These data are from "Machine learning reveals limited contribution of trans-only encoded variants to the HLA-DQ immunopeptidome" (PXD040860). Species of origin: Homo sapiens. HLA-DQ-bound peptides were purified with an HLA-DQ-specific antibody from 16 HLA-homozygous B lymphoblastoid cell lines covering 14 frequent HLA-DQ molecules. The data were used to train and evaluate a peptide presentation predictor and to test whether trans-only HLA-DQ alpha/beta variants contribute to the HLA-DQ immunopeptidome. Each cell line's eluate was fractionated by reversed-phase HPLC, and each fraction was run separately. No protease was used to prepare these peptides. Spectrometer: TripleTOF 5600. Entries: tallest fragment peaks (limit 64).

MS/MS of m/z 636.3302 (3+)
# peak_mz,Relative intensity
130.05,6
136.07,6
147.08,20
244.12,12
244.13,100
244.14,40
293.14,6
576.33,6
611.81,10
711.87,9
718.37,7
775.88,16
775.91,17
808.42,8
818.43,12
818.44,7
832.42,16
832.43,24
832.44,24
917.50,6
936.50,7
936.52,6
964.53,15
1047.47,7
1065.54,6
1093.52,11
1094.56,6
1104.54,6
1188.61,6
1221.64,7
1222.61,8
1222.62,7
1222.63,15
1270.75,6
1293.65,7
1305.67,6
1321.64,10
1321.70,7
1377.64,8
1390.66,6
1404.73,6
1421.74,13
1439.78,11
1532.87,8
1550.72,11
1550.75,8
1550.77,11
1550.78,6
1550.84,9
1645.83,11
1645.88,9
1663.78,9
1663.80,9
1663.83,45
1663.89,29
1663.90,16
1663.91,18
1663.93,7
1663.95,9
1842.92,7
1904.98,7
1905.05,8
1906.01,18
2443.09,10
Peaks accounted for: 147.08 y1 +Q, 244.13 y2 +P, 576.33 b4, 808.42 b6 +MT, 1222.61 b10, 611.81 b10^2, 1321.64 b11 +V, 711.87 b12^2 +T, 1550.77 b13 +Q, 775.88 b13^2, 1663.83 b14 +I, 832.43 b14^2, 130.05 y1-NH3, 1645.83 b14-H2O, 136.07 Y immonium
Peptide candidates: {"RKYQMTGVEEVTQIPQ": 0.99}
Mods: none
Precursor error: +3.6 ppm
Explained intensity: 36%
Protein: Disintegrin and metalloproteinase domain-containing protein 10 (ADAM10, O14672)
Observed mass: 1905.969 Da
Order taken from the database: R1-Q4, M5-T6, G7-E10